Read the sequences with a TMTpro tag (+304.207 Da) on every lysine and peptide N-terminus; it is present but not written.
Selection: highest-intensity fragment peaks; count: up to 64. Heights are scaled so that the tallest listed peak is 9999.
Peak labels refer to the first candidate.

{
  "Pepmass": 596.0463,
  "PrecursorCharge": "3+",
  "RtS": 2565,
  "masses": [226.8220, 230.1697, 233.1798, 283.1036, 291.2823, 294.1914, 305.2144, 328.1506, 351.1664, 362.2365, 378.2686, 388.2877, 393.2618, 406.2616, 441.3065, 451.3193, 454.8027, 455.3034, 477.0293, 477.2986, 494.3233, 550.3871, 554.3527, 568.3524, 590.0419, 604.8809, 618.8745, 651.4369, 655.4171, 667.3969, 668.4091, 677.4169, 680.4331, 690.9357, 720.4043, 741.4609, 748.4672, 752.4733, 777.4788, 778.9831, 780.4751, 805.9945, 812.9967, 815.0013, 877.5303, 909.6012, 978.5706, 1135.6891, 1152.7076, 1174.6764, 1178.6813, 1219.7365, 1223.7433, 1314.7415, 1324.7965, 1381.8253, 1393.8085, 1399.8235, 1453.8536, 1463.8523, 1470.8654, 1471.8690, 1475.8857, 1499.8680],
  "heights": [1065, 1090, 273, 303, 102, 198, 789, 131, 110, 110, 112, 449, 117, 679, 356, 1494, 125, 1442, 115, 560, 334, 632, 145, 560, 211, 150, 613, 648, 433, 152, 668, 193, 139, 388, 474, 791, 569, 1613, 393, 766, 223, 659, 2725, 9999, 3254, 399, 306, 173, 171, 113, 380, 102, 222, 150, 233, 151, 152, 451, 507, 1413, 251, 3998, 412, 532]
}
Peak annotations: {"whole tag": 305.2144, "PET internal": 328.1506, "a1": 378.2686, "b1": 406.2616, "y1": 451.3193, "b3(2+)": 455.3034, "b2": 477.2986, "y2": 550.3871, "b5(2+)": 568.3524, "prec-H2O(3+)": 590.0419, "b6(2+)": 618.8745, "y3": 651.4369, "y6(2+)": 655.4171, "b7(2+)": 668.4091, "y7(2+)": 690.9357, "y4": 780.4751, "y5": 877.5303, "b3": 909.6012, "b5": 1135.6891}
Likeliest peptide: TAKPETVK
Conf.: 0.99
Mods: only the fixed ones | Elemental formula: C62[13C]21H143N13[15N]6O22 | Monoisotopic mass: 1785.1182 Da | Precursor error: -0.6 ppm | Explained intensity: 29% | Bond coverage: 7 of 7 | Termini: one end was not made by the enzyme | Order not shown by the fragments: none

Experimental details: The proteins had been digested by trypsin. Instrument | Orbitrap Fusion Lumos.